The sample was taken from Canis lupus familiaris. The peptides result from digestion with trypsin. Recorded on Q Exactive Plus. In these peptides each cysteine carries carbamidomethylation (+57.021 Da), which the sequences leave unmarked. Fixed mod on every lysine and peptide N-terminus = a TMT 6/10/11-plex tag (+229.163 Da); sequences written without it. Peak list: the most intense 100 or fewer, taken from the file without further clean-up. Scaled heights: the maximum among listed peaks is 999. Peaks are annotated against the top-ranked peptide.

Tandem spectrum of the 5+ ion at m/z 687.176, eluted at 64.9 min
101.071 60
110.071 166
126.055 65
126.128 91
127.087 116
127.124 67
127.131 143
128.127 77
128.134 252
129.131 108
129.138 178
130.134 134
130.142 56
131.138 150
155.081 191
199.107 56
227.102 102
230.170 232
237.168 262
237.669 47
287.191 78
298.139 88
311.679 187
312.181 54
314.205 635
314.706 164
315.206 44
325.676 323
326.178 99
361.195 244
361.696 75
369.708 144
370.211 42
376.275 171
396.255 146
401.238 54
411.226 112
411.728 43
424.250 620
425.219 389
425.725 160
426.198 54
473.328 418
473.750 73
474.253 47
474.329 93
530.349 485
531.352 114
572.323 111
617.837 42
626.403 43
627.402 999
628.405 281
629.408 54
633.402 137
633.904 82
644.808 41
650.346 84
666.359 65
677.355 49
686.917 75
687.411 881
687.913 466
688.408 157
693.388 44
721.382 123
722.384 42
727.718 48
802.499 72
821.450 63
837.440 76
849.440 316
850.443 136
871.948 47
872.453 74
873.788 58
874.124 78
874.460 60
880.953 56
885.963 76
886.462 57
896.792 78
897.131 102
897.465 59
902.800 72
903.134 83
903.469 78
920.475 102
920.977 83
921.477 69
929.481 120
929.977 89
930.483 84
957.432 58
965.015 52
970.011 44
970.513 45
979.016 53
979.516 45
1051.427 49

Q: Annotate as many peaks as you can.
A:
376.275  y1
473.328  y2
237.168  y2++
530.349  y3
627.402  y4
314.205  y4++
287.191  b1
424.250  b2
650.346  b4
325.676  b4++
721.382  b5
361.195  b5++
849.440  b6
425.219  b6++
473.750  b7++
873.788  b21+++
902.800  b22+++
396.255  a2
693.388  a5
821.450  a6
127.087  internal PG-CO
155.081  internal PG
199.107  internal PE-CO
227.102  internal PE
298.139  internal PEA
426.198  internal PEAQ
101.071  Imm-Q
110.071  Imm-H
230.170  cleaved tag
126.128  reporter ion
127.124  reporter ion
127.131  reporter ion
128.127  reporter ion
128.134  reporter ion
129.131  reporter ion
129.138  reporter ion
130.134  reporter ion
130.142  reporter ion
131.138  reporter ion
237.669  y2++ 13C
314.706  y4++ 13C
315.206  y4++ 13C2
326.178  b4++ 13C
361.696  b5++ 13C
425.725  b6++ 13C
474.253  b7++ 13C
474.329  y2 13C
531.352  y3 13C
628.405  y4 13C
629.408  y4 13C2
722.384  b5 13C
850.443  b6 13C
874.124  b21+++ 13C
874.460  b21+++ 13C2
903.134  b22+++ 13C
903.469  b22+++ 13C2

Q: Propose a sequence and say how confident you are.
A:
* GHPEAQPPPLSSEHKEPVAGDSVPGPK [0.99]

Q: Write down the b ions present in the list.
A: b1, b2, b4, b5, b6, b7, b21 and b22.

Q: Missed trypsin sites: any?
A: Count: 1. Location: after K15.

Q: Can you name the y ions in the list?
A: y1, y2, y3 and y4.